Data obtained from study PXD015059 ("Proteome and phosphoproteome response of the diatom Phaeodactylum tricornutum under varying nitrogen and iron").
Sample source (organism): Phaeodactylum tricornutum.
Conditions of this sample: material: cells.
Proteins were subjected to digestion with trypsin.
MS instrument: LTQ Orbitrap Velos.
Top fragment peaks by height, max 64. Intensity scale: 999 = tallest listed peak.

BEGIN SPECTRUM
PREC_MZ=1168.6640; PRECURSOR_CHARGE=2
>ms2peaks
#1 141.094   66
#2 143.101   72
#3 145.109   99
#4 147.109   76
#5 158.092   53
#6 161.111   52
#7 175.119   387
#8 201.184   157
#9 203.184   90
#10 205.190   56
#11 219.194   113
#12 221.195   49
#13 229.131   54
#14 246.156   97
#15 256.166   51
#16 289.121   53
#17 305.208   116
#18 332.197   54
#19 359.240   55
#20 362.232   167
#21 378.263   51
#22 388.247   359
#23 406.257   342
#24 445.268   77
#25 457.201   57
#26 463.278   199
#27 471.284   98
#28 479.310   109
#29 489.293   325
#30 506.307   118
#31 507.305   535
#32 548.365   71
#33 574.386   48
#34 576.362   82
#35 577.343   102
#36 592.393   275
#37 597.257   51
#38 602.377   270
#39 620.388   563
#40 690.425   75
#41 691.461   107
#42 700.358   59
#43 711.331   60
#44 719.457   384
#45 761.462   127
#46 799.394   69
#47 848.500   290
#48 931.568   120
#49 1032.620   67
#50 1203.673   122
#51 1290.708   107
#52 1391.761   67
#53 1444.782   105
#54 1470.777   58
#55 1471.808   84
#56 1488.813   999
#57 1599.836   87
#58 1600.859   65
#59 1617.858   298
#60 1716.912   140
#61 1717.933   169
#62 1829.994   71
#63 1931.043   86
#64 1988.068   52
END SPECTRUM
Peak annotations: 175.119: y1 +R | 246.156: y2 +A | 359.240: y3 +I | 506.307: y4 +F | 577.343: y5 +A | 690.425: y6 +L | 761.462: y7 +A | 931.568: y9 +GI | 1032.620: y10 +T | 1203.673: y12 +GN | 1290.708: y13 +S | 1391.761: y14 +T | 1488.813: y15 +P | 1617.858: y16 +E | 1716.912: y17 +V | 1829.994: y18 +L | 1931.043: y19 +T | 406.257: b1 +(+304.21)-T | 507.305: b2 +T | 620.388: b3 +L | 719.457: b4 +V | 848.500: b5 +E | 158.092: y1-NH3 | 229.131: y2-NH3 | 1599.836: y16-H2O | 489.293: b2-H2O | 602.377: b3-H2O | 378.263: a1 | 479.310: a2 | 592.393: a3 | 691.461: a4 | 256.166: ALA internal | 332.197: LAF internal | 457.201: PTSGN internal
Putative peptide: (+304.21)-TTLVEPTSGNTGIALAFIAR, probability 99%
Mods: an iTRAQ 8-plex tag on the N-terminus; Calculated monoisotopic mass: 2335.3054 Da; Matched intensity: 70%; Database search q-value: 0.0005; From protein: Cysteine synthase (PTTT1_LOCUS454, A0A8J9SCQ1); Species: Phaeodactylum tricornutum; Neutral mass: 2335.313 Da